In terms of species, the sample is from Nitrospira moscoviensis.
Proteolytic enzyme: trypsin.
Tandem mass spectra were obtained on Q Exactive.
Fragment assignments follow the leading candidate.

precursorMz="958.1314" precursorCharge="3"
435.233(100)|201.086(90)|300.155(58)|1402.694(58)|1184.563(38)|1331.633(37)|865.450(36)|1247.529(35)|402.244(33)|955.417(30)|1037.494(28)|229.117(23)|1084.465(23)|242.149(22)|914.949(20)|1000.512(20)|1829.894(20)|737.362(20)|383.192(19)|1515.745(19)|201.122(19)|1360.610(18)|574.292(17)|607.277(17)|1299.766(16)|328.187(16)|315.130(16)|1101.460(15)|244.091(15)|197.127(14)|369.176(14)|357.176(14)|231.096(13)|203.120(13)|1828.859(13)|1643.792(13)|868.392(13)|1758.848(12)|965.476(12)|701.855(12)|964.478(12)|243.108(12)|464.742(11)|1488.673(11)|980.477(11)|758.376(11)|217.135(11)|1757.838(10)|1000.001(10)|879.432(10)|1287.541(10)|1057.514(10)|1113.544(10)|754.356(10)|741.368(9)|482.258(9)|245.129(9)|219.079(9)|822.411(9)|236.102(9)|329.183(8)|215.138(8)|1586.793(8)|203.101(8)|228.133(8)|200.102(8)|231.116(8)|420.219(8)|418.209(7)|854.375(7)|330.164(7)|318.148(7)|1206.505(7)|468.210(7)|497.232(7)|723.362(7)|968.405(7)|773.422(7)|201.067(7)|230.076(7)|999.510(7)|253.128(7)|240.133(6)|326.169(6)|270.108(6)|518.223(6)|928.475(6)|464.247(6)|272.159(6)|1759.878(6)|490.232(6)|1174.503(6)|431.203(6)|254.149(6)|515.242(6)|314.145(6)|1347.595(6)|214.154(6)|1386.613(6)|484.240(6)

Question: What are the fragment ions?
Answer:
b2: 201.086
b3: 300.155
y10: 1184.563
y11: 1331.633
y7: 865.450
y3: 402.244
y9: 1037.494
EV internal: 229.117
LQ internal: 242.149
y17(2+): 914.949
y19(2+) M+1: 1000.512
y6: 737.362
y13: 1515.745
SL internal: 201.122
y5: 574.292
QDA internal: 315.130
QD internal: 244.091
y6(2+): 369.176
LQD internal: 357.176
VM-28 internal: 203.120
y15: 1643.792
y16 M+1: 1758.848
y18(2+): 964.478
ANG internal: 243.108
y8: 980.477
y13(2+): 758.376
y16: 1757.838
y19(2+): 1000.001
y16(2+): 879.432
y20(2+): 1057.514
b7-18: 741.368
MS internal: 219.079
y15(2+): 822.411
SLQ internal: 329.183
y14: 1586.793
QV internal: 228.133
VM internal: 231.116
VMS internal: 318.148
MS-18 internal: 201.067
b5: 518.223
a3: 272.159
a5: 490.232
ANGA internal: 314.145
LQ-28 internal: 214.154

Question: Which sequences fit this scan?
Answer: AEVMSLQDAVANGALAFFGDKYGDQVR
Probability correct: 99%

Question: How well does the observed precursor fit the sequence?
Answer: The calculated m/z is 958.1360, so the error is -4.8 ppm.

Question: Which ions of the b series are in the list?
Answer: b2, b3 and b5.